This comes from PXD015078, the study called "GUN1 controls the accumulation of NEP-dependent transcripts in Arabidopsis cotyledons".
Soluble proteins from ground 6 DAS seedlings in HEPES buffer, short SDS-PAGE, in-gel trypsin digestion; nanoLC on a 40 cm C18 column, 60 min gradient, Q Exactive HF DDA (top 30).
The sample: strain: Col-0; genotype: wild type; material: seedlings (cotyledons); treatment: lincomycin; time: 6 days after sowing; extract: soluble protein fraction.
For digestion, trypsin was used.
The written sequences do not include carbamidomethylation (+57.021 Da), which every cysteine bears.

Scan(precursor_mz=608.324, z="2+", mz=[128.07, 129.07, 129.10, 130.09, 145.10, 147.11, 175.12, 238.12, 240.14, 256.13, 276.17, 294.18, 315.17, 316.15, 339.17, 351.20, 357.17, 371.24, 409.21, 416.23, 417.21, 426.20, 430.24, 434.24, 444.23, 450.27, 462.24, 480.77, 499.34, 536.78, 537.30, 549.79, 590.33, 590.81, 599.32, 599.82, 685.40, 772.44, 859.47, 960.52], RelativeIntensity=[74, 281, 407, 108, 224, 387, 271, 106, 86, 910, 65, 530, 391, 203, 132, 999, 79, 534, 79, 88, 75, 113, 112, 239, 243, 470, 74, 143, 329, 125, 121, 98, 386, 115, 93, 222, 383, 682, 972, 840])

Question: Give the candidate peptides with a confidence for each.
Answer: [+27.9949]-VQTSSGEKPVR
Posterior probability: 85%
Other contenders: other, probability 15%

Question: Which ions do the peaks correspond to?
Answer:
128.07  b1
175.12  y1
238.12  b2-H2O
256.13  b2
315.17  internal GEK
339.17  b3-H2O
357.17  b3
371.24  y3
426.20  b4-H2O
430.24  y8^2
480.77  y9^2
499.34  y4
599.32  precursor-H2O^2
599.82  precursor-NH3^2
685.40  y6
772.44  y7
859.47  y8
960.52  y9

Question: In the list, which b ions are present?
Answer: b1, b2 and b3.

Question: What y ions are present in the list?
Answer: y1, y3, y4, y6, y7, y8 and y9.

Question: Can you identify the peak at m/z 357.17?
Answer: You are looking at b3 at m/z 357.17, which corresponds to the first 3 residues (VQT), charge 1+.

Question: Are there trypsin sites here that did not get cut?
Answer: The peptide contains none.